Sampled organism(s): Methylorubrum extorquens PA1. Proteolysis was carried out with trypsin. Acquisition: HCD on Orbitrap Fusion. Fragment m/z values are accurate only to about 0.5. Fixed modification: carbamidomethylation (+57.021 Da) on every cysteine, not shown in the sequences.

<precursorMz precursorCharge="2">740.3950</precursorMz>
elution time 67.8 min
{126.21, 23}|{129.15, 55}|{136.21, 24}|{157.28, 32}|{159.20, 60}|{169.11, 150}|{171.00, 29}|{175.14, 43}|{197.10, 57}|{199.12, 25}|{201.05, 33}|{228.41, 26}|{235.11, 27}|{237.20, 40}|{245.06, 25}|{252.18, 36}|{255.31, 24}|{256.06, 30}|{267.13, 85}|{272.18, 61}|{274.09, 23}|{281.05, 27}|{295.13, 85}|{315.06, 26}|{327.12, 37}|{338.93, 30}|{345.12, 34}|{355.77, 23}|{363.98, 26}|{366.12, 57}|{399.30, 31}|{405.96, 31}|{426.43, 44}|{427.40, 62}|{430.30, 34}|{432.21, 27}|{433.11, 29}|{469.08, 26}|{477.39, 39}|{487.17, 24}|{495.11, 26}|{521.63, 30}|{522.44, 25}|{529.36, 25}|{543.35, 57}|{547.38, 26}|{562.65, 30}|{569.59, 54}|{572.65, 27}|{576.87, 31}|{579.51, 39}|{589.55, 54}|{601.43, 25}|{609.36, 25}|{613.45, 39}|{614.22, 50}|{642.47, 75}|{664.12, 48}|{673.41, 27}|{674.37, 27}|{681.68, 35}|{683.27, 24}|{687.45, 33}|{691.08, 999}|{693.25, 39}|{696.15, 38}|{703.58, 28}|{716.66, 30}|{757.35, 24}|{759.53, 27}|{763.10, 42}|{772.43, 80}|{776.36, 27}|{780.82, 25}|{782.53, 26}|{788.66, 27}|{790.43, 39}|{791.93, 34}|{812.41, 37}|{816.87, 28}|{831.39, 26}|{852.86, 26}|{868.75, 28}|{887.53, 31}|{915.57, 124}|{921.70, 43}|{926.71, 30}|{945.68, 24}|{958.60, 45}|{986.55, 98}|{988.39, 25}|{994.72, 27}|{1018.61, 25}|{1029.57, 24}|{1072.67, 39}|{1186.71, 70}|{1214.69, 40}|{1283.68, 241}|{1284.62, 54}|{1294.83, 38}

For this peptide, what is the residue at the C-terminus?
Arginine, written R.

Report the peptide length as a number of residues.
Residues: 14.

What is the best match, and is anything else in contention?
VPPDLADQVAEGLR, 98%

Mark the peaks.
a2 at 169.11 | y1 at 175.14 | b2 at 197.10 | y13^2+ at 691.08 | y7 at 772.43 | y8 at 887.53 | y9 at 958.60 | y11 at 1186.71 | y12 at 1283.68 | y12 13C at 1284.62

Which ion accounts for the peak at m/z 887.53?
The signal at m/z 887.53 is annotated y8: the last 8 residues (DQVAEGLR), charge 1+.

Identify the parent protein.
YlxR domain-containing protein (TK0001_3102, A0A2N9AQR4), residues 100 to 113 (other genes whose proteins hold it: 1).

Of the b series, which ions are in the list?
b2.

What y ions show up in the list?
y1, y7, y8, y9, y11, y12 and y13.